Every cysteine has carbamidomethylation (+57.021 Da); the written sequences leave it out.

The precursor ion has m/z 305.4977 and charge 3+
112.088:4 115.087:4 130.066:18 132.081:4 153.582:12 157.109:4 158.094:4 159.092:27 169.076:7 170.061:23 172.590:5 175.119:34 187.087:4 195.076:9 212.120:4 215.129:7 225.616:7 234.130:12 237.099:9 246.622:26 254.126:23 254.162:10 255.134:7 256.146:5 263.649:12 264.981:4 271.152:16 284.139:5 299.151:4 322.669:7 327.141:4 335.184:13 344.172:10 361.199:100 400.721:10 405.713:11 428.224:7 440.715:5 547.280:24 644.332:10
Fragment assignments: {"imm(R-NH3)": 112.088, "y(1)-H2O": 157.109, "y(1)-NH3": 158.094, "imm(W)": 159.092, "y(2)-NH3^2": 172.590, "y(1)": 175.119, "b(2)-NH3": 254.126, "internal-RP": 254.162, "internal-PW-CO": 256.146, "b(2)": 271.152, "internal-PW": 284.139, "y(4)^2": 322.669, "y(2)-NH3": 344.172, "y(2)": 361.199, "y(5)^2": 400.721, "y(3)": 547.280, "y(4)": 644.332}
Match: NRPWWR
Probability correct: 0.99
Lower-ranked matches: none
Elemental formula: C43H59N15O8
Theoretical neutral mass: 913.4671 Da
Precursor error: +4.5 ppm
Explained intensity: 59%
From protein: GTPase-activating protein and VPS9 domain-containing protein 1 (GAPVD1, Q14C86)
Position in protein: 974-979
Organism: Homo sapiens
Precursor neutral mass: 913.471 Da

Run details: Sample organism: Homo sapiens. The digest was prepared with trypsin. Precursor fragmentation: HCD.